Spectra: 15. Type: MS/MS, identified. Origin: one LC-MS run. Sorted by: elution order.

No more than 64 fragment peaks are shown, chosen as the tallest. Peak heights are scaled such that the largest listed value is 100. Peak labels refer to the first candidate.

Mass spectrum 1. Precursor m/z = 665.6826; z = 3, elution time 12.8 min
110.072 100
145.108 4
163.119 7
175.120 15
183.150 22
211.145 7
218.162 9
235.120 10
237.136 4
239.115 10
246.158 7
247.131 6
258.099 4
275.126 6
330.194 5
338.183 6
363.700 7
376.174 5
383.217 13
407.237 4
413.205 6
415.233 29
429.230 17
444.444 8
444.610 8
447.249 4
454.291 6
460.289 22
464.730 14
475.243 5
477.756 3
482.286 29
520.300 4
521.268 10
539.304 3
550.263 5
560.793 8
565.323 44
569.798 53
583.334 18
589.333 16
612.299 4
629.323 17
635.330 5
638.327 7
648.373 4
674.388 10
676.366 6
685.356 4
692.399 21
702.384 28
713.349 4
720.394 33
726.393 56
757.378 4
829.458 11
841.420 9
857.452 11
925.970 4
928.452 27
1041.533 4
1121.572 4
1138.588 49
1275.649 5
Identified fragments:
y(1): 175.120
y(4): 460.289
y(5): 589.333
y(6): 726.393
y(6)++: 363.700
y(7): 841.420
y(8): 928.452
y(8)++: 464.730
y(9): 1041.533
y(9)++: 521.268
y(10): 1138.588
y(10)++: 569.798
y(11): 1275.649
y(11)++: 638.327
y(13)++: 757.378
b(1): 246.158
b(2): 383.217
b(3): 482.286
b(4): 583.334
b(5): 720.394
b(6): 857.452
b(6)++: 429.230
b(7)++: 477.756
b(10)++: 635.330
y(10)-NH3: 1121.572
y(10)-H2O++: 560.793
y(11)-H2O++: 629.323
b(4)-H2O: 565.323
b(5)-H2O: 702.384
a(1): 218.162
a(3): 454.291
a(5): 692.399
a(6): 829.458
int(PI-CO): 183.150
int(PI): 211.145
int(HP): 235.120
int(HV): 237.136
int(TH): 239.115
int(HH-CO): 247.131
int(HH): 275.126
int(HVT): 338.183
int(THH): 376.174
int(PISD): 413.205
int(HVTH): 475.243
int(PISDH): 550.263
immonium H: 110.072
tag ion: 145.108
Potential peptides:
#1 [iTRAQ4plex]-THVTHHPISDHEATLR	fairly confident, 85%
#2 [iTRAQ4plex]-THVTHHPLSDHEATLR	doubtful, 15%
Backbone bonds with an ion: 13 of 15

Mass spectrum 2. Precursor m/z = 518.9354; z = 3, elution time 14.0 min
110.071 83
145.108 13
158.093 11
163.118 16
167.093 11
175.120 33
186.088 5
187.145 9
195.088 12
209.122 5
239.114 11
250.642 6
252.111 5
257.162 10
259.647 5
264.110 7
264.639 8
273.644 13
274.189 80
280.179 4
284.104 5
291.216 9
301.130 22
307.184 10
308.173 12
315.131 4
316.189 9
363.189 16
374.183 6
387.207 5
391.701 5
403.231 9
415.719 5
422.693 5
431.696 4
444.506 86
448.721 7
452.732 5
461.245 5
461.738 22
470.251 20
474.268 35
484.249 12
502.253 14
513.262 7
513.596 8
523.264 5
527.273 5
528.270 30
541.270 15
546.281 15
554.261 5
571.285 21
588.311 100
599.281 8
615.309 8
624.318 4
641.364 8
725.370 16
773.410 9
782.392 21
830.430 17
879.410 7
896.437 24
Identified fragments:
y(1): 175.120
y(2): 274.189
y(3): 403.231
y(4): 474.268
y(5): 588.311
y(6): 725.370
y(6)++: 363.189
y(7): 782.392
y(7)++: 391.701
y(8): 896.437
y(8)++: 448.721
y(11)++: 624.318
b(1): 308.173
b(3): 546.281
b(3)++: 273.644
b(5): 773.410
b(5)++: 387.207
b(6): 830.430
b(6)++: 415.719
b(7)++: 484.249
b(8)++: 541.270
y(1)-NH3: 158.093
y(2)-NH3: 257.162
y(5)-NH3: 571.285
y(8)-NH3: 879.410
y(11)-H2O++: 615.309
b(3)-H2O: 528.270
b(3)-H2O++: 264.639
a(1): 280.179
precursor-NH3+++: 513.262
int(GH-CO): 167.093
int(NA): 186.088
int(GH): 195.088
int(HT): 239.114
int(HN): 252.111
int(NAE): 315.131
immonium H: 110.071
tag ion: 145.108
precursor-NH3+++ isotope: 513.596
Potential peptides:
#1 [iTRAQ4plex]-YHTINGHNAEVR	confident, 99%
Backbone bonds with an ion: 10 of 11

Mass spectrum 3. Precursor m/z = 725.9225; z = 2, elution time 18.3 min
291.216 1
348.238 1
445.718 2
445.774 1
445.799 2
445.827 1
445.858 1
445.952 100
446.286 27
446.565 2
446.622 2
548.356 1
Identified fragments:
y(1): 291.216
y(2): 348.238
y(4): 548.356
Potential peptides:
#1 [iTRAQ4plex]-HK[iTRAQ4plex]FSDVTGK[iTRAQ4plex]	fairly confident, 90%
Backbone bonds with an ion: 3 of 8

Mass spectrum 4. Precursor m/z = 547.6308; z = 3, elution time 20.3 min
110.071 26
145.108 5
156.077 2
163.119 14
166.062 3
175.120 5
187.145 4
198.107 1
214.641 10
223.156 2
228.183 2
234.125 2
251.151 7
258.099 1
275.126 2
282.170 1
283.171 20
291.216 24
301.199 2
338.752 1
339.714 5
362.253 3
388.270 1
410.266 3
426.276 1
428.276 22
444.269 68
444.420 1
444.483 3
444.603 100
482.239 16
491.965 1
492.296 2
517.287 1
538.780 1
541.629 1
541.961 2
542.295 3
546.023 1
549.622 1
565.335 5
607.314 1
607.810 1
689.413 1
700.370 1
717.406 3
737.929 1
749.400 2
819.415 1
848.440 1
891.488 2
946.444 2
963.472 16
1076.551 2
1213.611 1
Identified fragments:
y(1): 291.216
y(2): 428.276
y(2)++: 214.641
y(3): 565.335
y(3)++: 283.171
y(4)++: 339.714
b(3): 517.287
b(5): 717.406
b(6): 848.440
b(7): 963.472
b(7)++: 482.239
b(8): 1076.551
b(8)++: 538.780
b(9): 1213.611
b(9)++: 607.314
y(2)-H2O: 410.266
b(5)-NH3: 700.370
b(7)-NH3: 946.444
a(5): 689.413
precursor-H2O+++: 541.629
precursor-NH3+++: 541.961
immonium H: 110.071
tag ion: 145.108
precursor-NH3+++ isotope: 542.295
b(9)++ isotope: 607.810
Potential peptides:
#1 [iTRAQ4plex]-RSESLMDIHHK[iTRAQ4plex]	confident, 99%
Backbone bonds with an ion: 7 of 10

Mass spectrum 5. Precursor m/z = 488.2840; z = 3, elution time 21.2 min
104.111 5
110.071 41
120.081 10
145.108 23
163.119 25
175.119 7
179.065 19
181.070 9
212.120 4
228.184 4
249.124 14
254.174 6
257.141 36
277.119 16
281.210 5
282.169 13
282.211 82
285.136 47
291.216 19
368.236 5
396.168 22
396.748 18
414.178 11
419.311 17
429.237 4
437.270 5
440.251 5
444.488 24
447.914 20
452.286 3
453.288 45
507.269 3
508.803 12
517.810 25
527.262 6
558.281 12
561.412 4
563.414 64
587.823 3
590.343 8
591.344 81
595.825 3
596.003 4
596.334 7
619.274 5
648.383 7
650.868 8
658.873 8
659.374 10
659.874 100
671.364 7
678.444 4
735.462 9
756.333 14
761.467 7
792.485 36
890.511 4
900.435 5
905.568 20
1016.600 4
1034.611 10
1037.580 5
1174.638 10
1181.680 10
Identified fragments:
y(1): 291.216
y(2): 563.414
y(2)++: 282.211
y(3): 678.444
y(4): 735.462
y(4)++: 368.236
y(5): 792.485
y(5)++: 396.748
y(6): 905.568
y(6)++: 453.288
y(7): 1034.611
y(7)++: 517.810
y(8): 1181.680
y(8)++: 591.344
b(1): 282.169
b(2): 429.237
b(3): 558.281
b(4): 671.364
b(7): 900.435
y(7)-H2O: 1016.600
y(7)-H2O++: 508.803
a(1): 254.174
int(FE-CO): 249.124
int(FE): 277.119
immonium H: 110.071
immonium F: 120.081
tag ion: 145.108
Potential peptides:
#1 [iTRAQ4plex]-HFELGGDK[iTRAQ4plex]K[iTRAQ4plex]	confident, 99%
Backbone bonds with an ion: 8 of 8

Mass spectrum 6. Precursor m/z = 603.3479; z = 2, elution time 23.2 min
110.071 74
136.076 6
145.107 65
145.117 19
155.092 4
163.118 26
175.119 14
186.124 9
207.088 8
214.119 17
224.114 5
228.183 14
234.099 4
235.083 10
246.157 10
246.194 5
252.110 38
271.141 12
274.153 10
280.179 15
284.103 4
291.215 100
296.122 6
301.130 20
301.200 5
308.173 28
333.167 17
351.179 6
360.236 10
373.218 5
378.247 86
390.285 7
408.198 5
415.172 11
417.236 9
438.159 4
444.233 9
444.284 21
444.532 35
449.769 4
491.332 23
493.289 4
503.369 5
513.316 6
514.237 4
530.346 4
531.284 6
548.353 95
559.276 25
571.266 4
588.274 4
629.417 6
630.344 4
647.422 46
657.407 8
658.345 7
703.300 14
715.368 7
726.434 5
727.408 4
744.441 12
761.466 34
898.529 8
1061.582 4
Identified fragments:
y(1): 291.215
y(2): 378.247
y(3): 491.332
y(4): 548.353
y(5): 647.422
y(6): 761.466
y(7): 898.529
y(7)++: 449.769
b(1): 308.173
b(3): 559.276
b(4): 658.345
b(5): 715.368
y(2)-H2O: 360.236
y(4)-H2O: 530.346
y(5)-H2O: 629.417
y(6)-NH3: 744.441
a(1): 280.179
a(2): 417.236
a(3): 531.284
a(4): 630.344
int(NV-CO): 186.124
int(NV): 214.119
int(HN-CO): 224.114
int(HN): 252.110
int(NVG): 271.141
int(HNV): 351.179
int(HNVG): 408.198
immonium H: 110.071
immonium Y: 136.076
tag ion: 145.107
Potential peptides:
#1 [iTRAQ4plex]-YHNVGLSK[iTRAQ4plex]	confident, 99%
Backbone bonds with an ion: 7 of 7

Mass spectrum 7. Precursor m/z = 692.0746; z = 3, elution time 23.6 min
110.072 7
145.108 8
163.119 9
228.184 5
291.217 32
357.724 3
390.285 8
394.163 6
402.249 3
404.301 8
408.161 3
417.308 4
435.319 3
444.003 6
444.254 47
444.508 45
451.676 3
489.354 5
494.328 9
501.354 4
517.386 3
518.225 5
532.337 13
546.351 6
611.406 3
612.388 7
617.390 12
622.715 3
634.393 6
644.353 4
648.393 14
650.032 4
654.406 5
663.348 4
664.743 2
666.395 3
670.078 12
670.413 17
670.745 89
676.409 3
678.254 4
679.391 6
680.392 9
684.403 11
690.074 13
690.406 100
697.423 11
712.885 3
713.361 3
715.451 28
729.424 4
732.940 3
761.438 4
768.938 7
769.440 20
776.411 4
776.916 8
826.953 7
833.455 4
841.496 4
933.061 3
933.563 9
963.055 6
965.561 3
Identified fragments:
y(1): 291.217
y(2): 390.285
y(3): 489.354
y(5): 715.451
y(6)++: 494.328
y(10)++: 729.424
b(1): 417.308
b(2): 546.351
b(3): 617.390
b(4)++: 357.724
b(8)++: 680.392
b(4)-NH3: 697.423
precursor-CH4SO+++: 670.745
tag ion: 145.108
Potential peptides:
#1 [iTRAQ4plex]-K[iTRAQ4plex]EAPPM[Oxidation]EK[iTRAQ4plex]PEVVK[iTRAQ4plex]	confident, 99%
Backbone bonds with an ion: 9 of 12

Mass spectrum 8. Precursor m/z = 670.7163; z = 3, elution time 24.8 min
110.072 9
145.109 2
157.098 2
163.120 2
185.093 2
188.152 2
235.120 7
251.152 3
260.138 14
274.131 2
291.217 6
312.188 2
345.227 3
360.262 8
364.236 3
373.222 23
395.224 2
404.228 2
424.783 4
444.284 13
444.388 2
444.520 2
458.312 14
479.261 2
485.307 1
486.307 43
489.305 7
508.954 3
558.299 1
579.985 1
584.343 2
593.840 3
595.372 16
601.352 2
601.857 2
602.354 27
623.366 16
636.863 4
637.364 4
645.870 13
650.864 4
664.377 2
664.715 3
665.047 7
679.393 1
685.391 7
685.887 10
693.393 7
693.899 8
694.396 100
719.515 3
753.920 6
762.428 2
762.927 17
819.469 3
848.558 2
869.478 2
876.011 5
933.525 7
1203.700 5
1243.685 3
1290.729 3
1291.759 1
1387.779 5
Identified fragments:
y(1): 291.217
y(3): 719.515
y(3)++: 360.262
y(4): 848.558
y(4)++: 424.783
y(5)++: 489.305
y(7): 1203.700
y(7)++: 602.354
y(8): 1290.729
y(8)++: 645.870
y(9): 1387.779
y(9)++: 694.396
y(10)++: 762.927
y(10)+++: 508.954
y(11)++: 819.469
y(12)++: 876.011
y(12)+++: 584.343
b(1): 260.138
b(2): 373.222
b(3): 486.307
b(4): 623.366
b(4)++: 312.188
b(6)++: 404.228
y(7)-NH3++: 593.840
y(8)-H2O++: 636.863
y(9)-H2O++: 685.391
y(9)-NH3++: 685.887
y(10)-H2O++: 753.920
b(6)-H2O++: 395.224
a(2): 345.227
a(3): 458.312
a(4): 595.372
precursor-H2O+++: 664.715
precursor-NH3+++: 665.047
int(PS-CO): 157.098
int(PS): 185.093
int(HP): 235.120
int(LH): 251.152
int(LLH): 364.236
immonium H: 110.072
tag ion: 145.109
y(8)-H2O++ isotope: 637.364
Potential peptides:
#1 [iTRAQ4plex]-DLLHPSPEEEK[iTRAQ4plex]RK[iTRAQ4plex]	confident, 99%
Backbone bonds with an ion: 10 of 12

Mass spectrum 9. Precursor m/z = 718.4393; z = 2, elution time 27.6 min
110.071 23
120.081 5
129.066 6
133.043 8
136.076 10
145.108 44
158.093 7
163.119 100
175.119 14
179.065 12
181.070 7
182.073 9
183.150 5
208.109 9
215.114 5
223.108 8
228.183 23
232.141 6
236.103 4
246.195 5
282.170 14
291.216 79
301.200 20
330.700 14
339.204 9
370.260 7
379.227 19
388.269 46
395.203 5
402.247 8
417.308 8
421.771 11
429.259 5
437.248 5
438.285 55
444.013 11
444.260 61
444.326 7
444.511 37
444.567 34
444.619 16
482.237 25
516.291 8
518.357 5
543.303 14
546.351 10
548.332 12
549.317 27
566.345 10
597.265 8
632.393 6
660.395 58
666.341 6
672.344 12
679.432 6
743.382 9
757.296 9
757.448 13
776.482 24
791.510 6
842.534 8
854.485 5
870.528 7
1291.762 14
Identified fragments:
y(1): 291.216
y(2): 438.285
y(3): 566.345
y(4): 679.432
y(5): 776.482
b(1): 417.308
b(2): 546.351
b(3): 660.395
b(4): 757.448
b(4)++: 379.227
b(5): 870.528
y(3)-H2O: 548.332
y(3)-NH3: 549.317
y(6)-NH3++: 437.248
a(2): 518.357
a(3): 632.393
a(5): 842.534
int(PLQ): 339.204
immonium F: 120.081
tag ion: 145.108
Potential peptides:
#1 [iTRAQ4plex]-K[iTRAQ4plex]ENPLQFK[iTRAQ4plex]	confident, 99%
Backbone bonds with an ion: 7 of 7

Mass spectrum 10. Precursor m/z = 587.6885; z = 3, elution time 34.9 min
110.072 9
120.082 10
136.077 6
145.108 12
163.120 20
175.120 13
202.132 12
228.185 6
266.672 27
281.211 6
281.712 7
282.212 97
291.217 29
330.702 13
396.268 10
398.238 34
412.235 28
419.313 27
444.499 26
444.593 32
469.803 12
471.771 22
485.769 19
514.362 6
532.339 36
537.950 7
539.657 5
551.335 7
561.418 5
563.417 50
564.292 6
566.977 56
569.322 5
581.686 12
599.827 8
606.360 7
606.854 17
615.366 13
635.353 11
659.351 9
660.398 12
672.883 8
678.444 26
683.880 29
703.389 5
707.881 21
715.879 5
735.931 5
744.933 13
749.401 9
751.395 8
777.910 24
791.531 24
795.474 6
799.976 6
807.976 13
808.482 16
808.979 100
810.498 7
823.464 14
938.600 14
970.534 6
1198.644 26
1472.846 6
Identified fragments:
y(1): 291.217
y(2): 563.417
y(2)++: 282.212
y(3): 678.444
y(4): 791.531
y(4)++: 396.268
y(5): 938.600
y(5)++: 469.803
y(6)++: 551.335
y(7)++: 615.366
y(8)++: 672.883
b(2): 532.339
b(2)++: 266.672
b(3): 660.398
b(3)++: 330.702
b(4): 823.464
b(4)++: 412.235
b(5): 970.534
b(5)++: 485.769
b(7): 1198.644
b(7)++: 599.827
b(8)++: 735.931
y(7)-H2O++: 606.360
y(7)-NH3++: 606.854
a(4): 795.474
precursor-H2O+++: 581.686
immonium F: 120.082
immonium Y: 136.077
tag ion: 145.108
Potential peptides:
#1 [iTRAQ4plex]-K[iTRAQ4plex]DQYFLDK[iTRAQ4plex]K[iTRAQ4plex]	confident, 99%
Backbone bonds with an ion: 8 of 8

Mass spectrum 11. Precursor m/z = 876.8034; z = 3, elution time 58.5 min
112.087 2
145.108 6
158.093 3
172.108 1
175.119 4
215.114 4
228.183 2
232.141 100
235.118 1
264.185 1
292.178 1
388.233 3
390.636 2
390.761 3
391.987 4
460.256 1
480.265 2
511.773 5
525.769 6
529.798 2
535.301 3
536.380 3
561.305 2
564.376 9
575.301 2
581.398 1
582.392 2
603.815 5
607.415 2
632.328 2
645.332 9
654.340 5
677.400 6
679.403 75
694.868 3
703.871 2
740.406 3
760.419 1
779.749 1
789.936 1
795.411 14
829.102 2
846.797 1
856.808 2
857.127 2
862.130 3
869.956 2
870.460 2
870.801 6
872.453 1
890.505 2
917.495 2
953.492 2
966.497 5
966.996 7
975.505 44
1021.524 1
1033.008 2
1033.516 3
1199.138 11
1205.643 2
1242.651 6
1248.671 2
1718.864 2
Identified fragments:
y(1): 175.119
y(2): 232.141
y(4): 460.256
y(5): 561.305
y(7): 795.411
y(14)++: 740.406
y(15)++: 789.936
y(16)++: 869.956
y(18)++: 975.505
y(19)++: 1033.008
y(20)+++: 779.749
b(1): 292.178
b(2): 564.376
b(3): 679.403
b(5): 890.505
b(6)++: 525.769
b(7)++: 575.301
b(8)++: 603.815
b(9)++: 654.340
b(10)++: 703.871
b(11)++: 760.419
b(14)++: 917.495
b(19)++: 1199.138
y(1)-NH3: 158.093
y(2)-NH3: 215.114
y(9)-NH3: 1021.524
y(11)-NH3: 1205.643
y(18)-H2O++: 966.497
y(18)-NH3++: 966.996
b(9)-H2O++: 645.332
b(10)-H2O++: 694.868
a(1): 264.185
a(2): 536.380
precursor-H2O+++: 870.801
int(PH): 235.118
int(K[iTRAQ4plex]D): 388.233
immonium R-NH3: 112.087
tag ion: 145.108
y(16)++ isotope: 870.460
y(19)++ isotope: 1033.516
Potential peptides:
#1 [iTRAQ4plex]-FK[iTRAQ4plex]DPNC[Carbamidomethyl]VGTVLASRPHTLDGR	confident, 99%
Backbone bonds with an ion: 15 of 20

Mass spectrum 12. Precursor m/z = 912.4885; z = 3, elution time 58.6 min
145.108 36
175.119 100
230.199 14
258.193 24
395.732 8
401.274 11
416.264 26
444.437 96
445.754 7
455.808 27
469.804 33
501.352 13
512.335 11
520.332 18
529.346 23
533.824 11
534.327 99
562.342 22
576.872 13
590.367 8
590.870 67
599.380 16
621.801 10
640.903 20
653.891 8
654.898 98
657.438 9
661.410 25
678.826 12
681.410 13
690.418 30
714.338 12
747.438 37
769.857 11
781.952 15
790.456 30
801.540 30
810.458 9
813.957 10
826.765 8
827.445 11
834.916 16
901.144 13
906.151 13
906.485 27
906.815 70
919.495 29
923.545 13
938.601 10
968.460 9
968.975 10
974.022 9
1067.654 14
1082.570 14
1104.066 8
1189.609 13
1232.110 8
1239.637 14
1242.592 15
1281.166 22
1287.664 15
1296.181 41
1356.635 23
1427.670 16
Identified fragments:
y(1): 175.119
y(3): 562.342
y(4): 661.410
y(5): 790.456
y(5)++: 395.732
y(6): 919.495
y(7): 1082.570
y(8): 1242.592
y(8)++: 621.801
y(9): 1356.635
y(9)++: 678.826
y(10): 1427.670
y(10)++: 714.338
y(12)++: 834.916
y(15)++: 1104.066
y(18)++: 1239.637
y(18)+++: 826.765
b(1): 258.193
b(3): 416.264
b(4): 529.346
b(5): 801.540
b(5)++: 401.274
b(6): 938.601
b(6)++: 469.804
b(7): 1067.654
b(7)++: 534.327
b(8)++: 590.870
b(9)++: 654.898
b(10)++: 690.418
b(11)++: 747.438
b(12)++: 827.445
b(18)++: 1281.166
y(11)-NH3++: 769.857
b(10)-H2O++: 681.410
a(1): 230.199
a(4): 501.352
precursor-H2O+++: 906.485
precursor-NH3+++: 906.815
tag ion: 145.108
Potential peptides:
#1 [iTRAQ4plex]-LTGIK[iTRAQ4plex]HELQANC[Carbamidomethyl]YEEVK[iTRAQ4plex]DR	confident, 99%
Backbone bonds with an ion: 16 of 18

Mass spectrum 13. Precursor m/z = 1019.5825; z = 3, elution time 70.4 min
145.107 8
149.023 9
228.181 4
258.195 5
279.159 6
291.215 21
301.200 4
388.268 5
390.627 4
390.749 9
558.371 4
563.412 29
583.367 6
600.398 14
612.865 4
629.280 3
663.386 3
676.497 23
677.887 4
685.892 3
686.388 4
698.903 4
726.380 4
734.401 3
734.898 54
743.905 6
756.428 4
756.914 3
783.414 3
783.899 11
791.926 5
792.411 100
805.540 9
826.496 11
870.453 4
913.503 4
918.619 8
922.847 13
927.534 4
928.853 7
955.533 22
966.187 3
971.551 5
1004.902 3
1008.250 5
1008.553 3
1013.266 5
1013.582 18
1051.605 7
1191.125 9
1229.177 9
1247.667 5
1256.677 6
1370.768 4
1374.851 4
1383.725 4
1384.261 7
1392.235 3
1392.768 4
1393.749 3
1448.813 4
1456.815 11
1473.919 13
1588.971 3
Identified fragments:
y(1): 291.215
y(2): 563.412
y(3): 676.497
y(4): 805.540
y(5): 918.619
y(11): 1374.851
y(12): 1473.919
y(13): 1588.971
y(17)++: 1051.605
y(20)++: 1229.177
b(1): 258.195
b(4): 600.398
b(6): 826.496
b(7): 955.533
b(9)++: 612.865
b(11)++: 734.898
b(12)++: 792.411
b(14)++: 870.453
b(21)++: 1191.125
b(22)++: 1247.667
b(4)-NH3: 583.367
b(11)-NH3++: 726.380
b(12)-H2O++: 783.414
b(12)-NH3++: 783.899
a(7): 927.534
precursor-H2O+++: 1013.582
tag ion: 145.107
Potential peptides:
#1 [iTRAQ4plex]-IVSRPEELREDDVGTGAGLLEIK[iTRAQ4plex]K[iTRAQ4plex]	confident, 99%
Backbone bonds with an ion: 14 of 23

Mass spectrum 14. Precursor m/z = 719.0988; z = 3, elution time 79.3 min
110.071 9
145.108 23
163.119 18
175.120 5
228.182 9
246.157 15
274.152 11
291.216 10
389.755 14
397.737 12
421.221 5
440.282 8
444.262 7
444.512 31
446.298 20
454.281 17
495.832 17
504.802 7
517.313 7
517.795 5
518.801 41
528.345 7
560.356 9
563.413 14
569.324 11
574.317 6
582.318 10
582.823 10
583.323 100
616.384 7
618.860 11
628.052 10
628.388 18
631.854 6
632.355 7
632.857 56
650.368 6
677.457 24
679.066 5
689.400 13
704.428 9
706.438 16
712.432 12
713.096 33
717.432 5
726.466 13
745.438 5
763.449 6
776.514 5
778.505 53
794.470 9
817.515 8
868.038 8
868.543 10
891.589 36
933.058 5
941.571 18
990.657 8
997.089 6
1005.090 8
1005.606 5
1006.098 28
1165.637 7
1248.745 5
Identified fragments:
y(1): 291.216
y(2): 563.413
y(3): 677.457
y(4): 778.505
y(4)++: 389.755
y(5): 891.589
y(5)++: 446.298
y(6): 990.657
y(6)++: 495.832
y(7)++: 560.356
y(8): 1248.745
y(10)++: 817.515
y(11)++: 868.038
y(12)++: 941.571
y(12)+++: 628.052
b(1): 274.152
b(2): 421.221
b(4): 794.470
b(4)++: 397.737
b(5)++: 454.281
b(6)++: 518.801
b(7): 1165.637
b(7)++: 583.323
b(8)++: 632.857
b(9)++: 689.400
b(7)-H2O++: 574.317
a(1): 246.157
precursor-H2O+++: 713.096
int(TK[iTRAQ4plex]LE): 616.384
tag ion: 145.108
y(12)+++ isotope: 628.388
y(11)++ isotope: 868.543
Potential peptides:
#1 [iTRAQ4plex]-EFTK[iTRAQ4plex]LEEVLTNK[iTRAQ4plex]K[iTRAQ4plex]	confident, 99%
Backbone bonds with an ion: 12 of 12

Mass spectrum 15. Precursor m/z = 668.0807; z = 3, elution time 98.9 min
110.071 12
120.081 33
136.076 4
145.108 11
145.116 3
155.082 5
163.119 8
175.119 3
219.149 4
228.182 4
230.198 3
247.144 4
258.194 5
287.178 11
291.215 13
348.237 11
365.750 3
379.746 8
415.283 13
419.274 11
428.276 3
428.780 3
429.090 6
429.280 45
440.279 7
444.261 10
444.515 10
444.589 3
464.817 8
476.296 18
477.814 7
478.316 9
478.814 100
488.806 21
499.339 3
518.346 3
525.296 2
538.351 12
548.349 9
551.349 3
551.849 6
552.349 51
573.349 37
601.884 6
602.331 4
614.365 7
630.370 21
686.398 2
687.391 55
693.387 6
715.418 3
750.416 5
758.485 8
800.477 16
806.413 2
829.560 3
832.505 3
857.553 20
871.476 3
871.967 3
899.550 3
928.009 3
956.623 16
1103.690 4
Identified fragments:
y(1): 291.215
y(2): 348.237
y(3): 419.274
y(4): 476.296
y(5): 573.349
y(5)++: 287.178
y(6): 630.370
y(7): 687.391
y(8): 800.477
y(9): 899.550
b(2): 548.349
b(4): 758.485
b(4)++: 379.746
b(5): 857.553
b(5)++: 429.280
b(6): 956.623
b(6)++: 478.814
b(7): 1103.690
b(7)++: 552.349
b(8)++: 601.884
y(12)-NH3++: 614.365
a(5): 829.560
int(GP): 155.082
int(VF-CO): 219.149
int(VF): 247.144
immonium F: 120.081
tag ion: 145.108
Potential peptides:
#1 [iTRAQ4plex]-MK[iTRAQ4plex]PLVVFVLGGPGAGK[iTRAQ4plex]	confident, 99%
Backbone bonds with an ion: 13 of 15

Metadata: The sample derives from Homo sapiens. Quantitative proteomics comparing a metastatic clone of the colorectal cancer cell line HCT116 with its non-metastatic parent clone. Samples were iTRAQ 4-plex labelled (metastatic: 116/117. Sample conditions: strain: HCT116; material: cells; health: colorectal cancer; itraq mix: metastatic clone (116, 117) vs non-metastatic parent clone (114, 115). Proteins were cut into peptides with trypsin. These spectra were measured on LTQ Orbitrap Velos.